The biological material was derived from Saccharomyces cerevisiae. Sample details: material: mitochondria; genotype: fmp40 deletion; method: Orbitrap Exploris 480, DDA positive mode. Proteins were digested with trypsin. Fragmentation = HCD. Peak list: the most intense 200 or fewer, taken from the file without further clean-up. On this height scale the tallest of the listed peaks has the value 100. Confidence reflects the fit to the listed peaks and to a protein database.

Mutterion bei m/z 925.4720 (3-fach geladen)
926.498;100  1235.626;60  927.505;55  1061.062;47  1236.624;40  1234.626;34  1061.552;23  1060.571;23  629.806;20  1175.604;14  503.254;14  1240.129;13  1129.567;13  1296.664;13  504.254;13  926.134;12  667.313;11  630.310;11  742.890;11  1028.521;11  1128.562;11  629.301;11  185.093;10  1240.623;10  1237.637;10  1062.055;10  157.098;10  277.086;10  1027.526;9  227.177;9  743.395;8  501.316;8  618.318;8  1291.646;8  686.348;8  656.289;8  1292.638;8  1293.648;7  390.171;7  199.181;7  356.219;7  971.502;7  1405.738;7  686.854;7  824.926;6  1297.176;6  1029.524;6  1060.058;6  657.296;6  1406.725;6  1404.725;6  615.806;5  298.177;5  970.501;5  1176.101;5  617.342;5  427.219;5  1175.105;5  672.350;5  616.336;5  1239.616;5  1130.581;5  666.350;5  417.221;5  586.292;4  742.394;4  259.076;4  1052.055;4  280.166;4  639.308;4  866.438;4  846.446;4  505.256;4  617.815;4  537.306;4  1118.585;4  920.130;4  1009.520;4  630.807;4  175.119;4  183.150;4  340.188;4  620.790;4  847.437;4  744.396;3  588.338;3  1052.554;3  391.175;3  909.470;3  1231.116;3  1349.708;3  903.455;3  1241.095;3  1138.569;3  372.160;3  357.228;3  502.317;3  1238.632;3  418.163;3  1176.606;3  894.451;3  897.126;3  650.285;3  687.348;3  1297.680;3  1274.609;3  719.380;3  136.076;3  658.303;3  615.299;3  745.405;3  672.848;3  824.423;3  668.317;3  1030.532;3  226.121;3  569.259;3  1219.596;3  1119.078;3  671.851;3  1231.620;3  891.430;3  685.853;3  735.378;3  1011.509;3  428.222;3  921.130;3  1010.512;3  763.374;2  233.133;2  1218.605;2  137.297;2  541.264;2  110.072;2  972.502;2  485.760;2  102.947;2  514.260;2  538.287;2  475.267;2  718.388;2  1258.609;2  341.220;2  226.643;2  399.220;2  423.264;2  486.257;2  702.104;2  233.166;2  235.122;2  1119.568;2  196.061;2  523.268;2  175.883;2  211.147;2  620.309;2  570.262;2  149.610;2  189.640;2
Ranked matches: {"SPLENDPNRPHILYTGPEQDIVNR": "99%"}
Modifications: none; Intensity explained: 22%; Cleavages seen: 15 of 23; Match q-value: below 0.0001; From protein: NADH kinase POS5, mitochondrial (POS5, Q06892); Organism: Saccharomyces cerevisiae; Measured neutral mass: 2773.394 Da; Order not shown by the fragments: S1-P2, N8-H11, P17-Q19, I21-N23
Explained peaks: 1234.626 = b22-H2O²⁺, 1129.567 = y10 M+1, 1028.521 = y9 M+1, 1128.562 = y10, 629.301 = b11²⁺, 185.093 = b2, 157.098 = a2, 1027.526 = y9, 501.316 = y4, 1291.646 = y11, 656.289 = b6, 1405.738 = y12 M+1, 1029.524 = y9 M+2, 1060.058 = y18²⁺, 657.296 = b6 M+1, 1404.725 = y12, 298.177 = b3, 970.501 = y8, 427.219 = b4, 616.336 = y5, 742.394 = b13²⁺, 280.166 = b3-H2O, 1009.520 = y9-H2O, 175.119 = y1, 340.188 = int(PLE), 620.790 = b11-NH3²⁺, 502.317 = y4 M+1, 894.451 = b16-NH3²⁺, 1274.609 = y11-NH3, 136.076 = Y immonium, 658.303 = b6 M+2, 1030.532 = y9 M+3, 569.259 = int(PLEND), 685.853 = b12²⁺, 1011.509 = y17²⁺, 428.222 = b4 M+1, 541.264 = b5, 110.072 = H immonium, 485.760 = y8²⁺, 514.260 = y9²⁺, 486.257 = y8²⁺ M+1, 620.309 = b11-H2O²⁺, 570.262 = int(PLEND) M+1